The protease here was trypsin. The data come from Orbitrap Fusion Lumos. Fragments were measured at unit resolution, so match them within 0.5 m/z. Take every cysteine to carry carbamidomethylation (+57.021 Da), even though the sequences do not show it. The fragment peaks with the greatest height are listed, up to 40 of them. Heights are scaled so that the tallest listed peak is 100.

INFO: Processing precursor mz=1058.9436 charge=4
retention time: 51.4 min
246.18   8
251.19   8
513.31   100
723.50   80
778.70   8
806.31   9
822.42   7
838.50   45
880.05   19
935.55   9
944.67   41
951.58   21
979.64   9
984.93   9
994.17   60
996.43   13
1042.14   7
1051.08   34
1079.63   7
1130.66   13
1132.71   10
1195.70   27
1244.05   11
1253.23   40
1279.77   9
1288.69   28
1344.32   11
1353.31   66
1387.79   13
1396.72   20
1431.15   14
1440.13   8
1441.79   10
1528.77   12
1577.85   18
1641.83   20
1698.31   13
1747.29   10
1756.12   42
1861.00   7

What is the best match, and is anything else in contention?
HLVCNGEADCRDESDEVNCEDAESSCDQLDPIPGIAR 99%

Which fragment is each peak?
y5 at 513.31, y7 at 723.50, b23++ at 1353.31, b17++ at 994.17, y8 at 838.50, b30++ at 1756.12, b16++ at 944.67, b21++ at 1253.23, b18++ at 1051.08, b22++ at 1288.69, b20++ at 1195.70, y9 at 951.58, b28++ at 1641.83, b24++ at 1396.72, b15++ at 880.05, b27++ at 1577.85, b25-H2O++ at 1431.15, b19++ at 1130.66, b24-H2O++ at 1387.79, b29++ at 1698.31, b9 at 996.43, y14 at 1528.77, b23-H2O++ at 1344.32, b21-H2O++ at 1244.05, y13 at 1441.79, b29+++ at 1132.71, b17-H2O++ at 984.93, b16-H2O++ at 935.55, b22-H2O++ at 1279.77, b25++ at 1440.13, b13++ at 778.70, b2 at 251.19, y2 at 246.18, b18-H2O++ at 1042.14, b14++ at 822.42, b32++ at 1861.00, y10 at 1079.63